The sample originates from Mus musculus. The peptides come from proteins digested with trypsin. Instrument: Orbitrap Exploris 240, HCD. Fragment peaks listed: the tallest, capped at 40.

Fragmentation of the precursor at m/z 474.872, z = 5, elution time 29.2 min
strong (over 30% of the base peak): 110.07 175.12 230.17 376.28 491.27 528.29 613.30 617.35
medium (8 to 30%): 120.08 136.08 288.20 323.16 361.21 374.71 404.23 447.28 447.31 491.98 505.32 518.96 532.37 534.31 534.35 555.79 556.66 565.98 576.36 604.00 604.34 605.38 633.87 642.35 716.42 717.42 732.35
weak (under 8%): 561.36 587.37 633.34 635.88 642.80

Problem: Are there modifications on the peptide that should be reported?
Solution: Yes, this peptide carries a TMT 6/10/11-plex tag on the N-terminus, a TMT 6/10/11-plex tag on K9 and a TMT 6/10/11-plex tag on K14.

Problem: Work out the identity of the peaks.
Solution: 110.07 imm(H); 230.17 cleaved tag; 376.28 y1; 447.31 y2; 491.27 b6^2; 528.29 b9^3; 555.79 b7^2; 561.36 y3; 565.98 b10^3; 604.00 b11^3; 604.34 b11^3 iso1; 613.30 b8^2

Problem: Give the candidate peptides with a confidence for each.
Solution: [TMT6plex]-REHLTDEDK[TMT6plex]LNNAK[TMT6plex] (firm, 99%)

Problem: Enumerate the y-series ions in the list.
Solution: y1, y2 and y3.